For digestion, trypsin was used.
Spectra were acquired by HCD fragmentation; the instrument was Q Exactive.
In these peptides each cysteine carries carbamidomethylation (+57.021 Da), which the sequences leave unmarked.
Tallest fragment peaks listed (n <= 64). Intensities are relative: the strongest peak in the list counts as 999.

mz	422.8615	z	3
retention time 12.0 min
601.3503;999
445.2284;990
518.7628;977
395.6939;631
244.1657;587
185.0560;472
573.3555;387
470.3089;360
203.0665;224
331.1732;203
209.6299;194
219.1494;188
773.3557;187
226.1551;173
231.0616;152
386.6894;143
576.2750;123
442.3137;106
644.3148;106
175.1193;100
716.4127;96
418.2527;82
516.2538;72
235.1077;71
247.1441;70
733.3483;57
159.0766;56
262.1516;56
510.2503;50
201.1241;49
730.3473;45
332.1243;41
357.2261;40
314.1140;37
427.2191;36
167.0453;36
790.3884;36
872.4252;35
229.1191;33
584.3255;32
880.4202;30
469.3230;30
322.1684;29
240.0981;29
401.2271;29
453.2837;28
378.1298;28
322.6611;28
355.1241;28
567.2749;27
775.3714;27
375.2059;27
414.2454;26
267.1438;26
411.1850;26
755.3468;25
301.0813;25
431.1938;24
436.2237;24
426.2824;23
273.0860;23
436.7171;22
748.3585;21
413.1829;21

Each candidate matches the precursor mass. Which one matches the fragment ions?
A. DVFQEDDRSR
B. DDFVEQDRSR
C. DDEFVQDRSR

Option B. b and y ions with a match: 6 for A, 13 for B and 9 for C.

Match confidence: 99%
Ions assigned: y1 (175.1193), internal VE-CO (201.1241), a2 (203.0665), y3 2+ (209.6299), internal FV-CO (219.1494), internal VE (229.1191), b2 (231.0616), internal FV (247.1441), y2 (262.1516), y4 2+ (267.1438), y5-H2O 2+ (322.1684), y5-NH3 2+ (322.6611), y5 2+ (331.1732), b3 (378.1298), y6-H2O 2+ (386.6894), y6 2+ (395.6939), y3-NH3 (401.2271), y3 (418.2527), y7-H2O 2+ (436.2237), y7-NH3 2+ (436.7171), y7 2+ (445.2284), y8-NH3 2+ (510.2503), y4-NH3 (516.2538), y8 2+ (518.7628), y9-H2O 2+ (567.2749), y9 2+ (576.2750), y5-NH3 (644.3148), y6-NH3 (773.3557), y6 (790.3884), y7-NH3 (872.4252)